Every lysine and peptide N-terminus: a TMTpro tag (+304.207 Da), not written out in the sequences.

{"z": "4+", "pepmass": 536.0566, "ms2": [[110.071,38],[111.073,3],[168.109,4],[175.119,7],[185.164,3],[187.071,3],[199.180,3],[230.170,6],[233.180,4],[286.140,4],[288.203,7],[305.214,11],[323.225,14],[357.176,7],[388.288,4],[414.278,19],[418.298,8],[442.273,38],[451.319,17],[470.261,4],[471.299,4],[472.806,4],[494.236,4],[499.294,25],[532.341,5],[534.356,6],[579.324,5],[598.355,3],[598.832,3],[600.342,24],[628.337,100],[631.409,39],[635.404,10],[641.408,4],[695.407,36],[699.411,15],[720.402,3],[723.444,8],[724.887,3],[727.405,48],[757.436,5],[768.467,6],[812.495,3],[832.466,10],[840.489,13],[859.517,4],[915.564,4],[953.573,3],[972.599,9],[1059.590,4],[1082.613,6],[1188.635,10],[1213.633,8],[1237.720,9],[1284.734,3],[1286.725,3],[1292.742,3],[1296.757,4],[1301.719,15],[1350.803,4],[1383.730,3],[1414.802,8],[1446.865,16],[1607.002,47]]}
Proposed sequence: HGEVILENIHPM[+15.9949]K
P(correct): 0.99
Mods: oxidation on M12
Theoretical neutral mass: 2140.1960 Da
Matched intensity: 72%
Backbone bonds with an ion: 12 of 12
Protein match: Nesprin-2 (Syne2, Q6ZWQ0)
Position in protein: 3919-3931
Organism: Mus musculus
Residues whose order the peaks leave open: none
Fragment matches: 451.32 y(1) +K; 598.36 y(2) +M[+15.9949]; 695.41 y(3) +P; 832.47 y(4) +H; 1059.59 y(6) +NI; 1188.64 y(7) +E; 1301.72 y(8) +L; 1414.80 y(9) +I; 757.44 y(10)^2 +V; 442.27 b(1) +H; 499.29 b(2) +G; 628.34 b(3) +E; 727.41 b(4) +V; 840.49 b(5) +I; 953.57 b(6) +L; 1082.61 b(7) +E; 598.83 b(8)^2 +N; 534.36 y(2)-CH4SO; 631.41 y(3)-CH4SO; 768.47 y(4)-CH4SO; 1237.72 y(8)-CH4SO; 1350.80 y(9)-CH4SO; 414.28 a(1); 471.30 a(2); 600.34 a(3); 699.41 a(4); 812.50 a(5); 187.07 internal-GE; 286.14 internal-GEV; 357.18 internal-LEN; 470.26 internal-ILEN; 494.24 internal-ENIH; 110.07 immonium H; 305.21 cleaved tag; 111.07 immonium H 13C

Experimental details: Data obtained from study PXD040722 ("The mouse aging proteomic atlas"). Sample origin: Mus musculus. Conditions of this sample: strain: C57BL/6J; genotype: wild type; mixed in run: ages 6, 15, 24 and 30 months. The protease used was trypsin. Spectra were acquired on Orbitrap Fusion Lumos.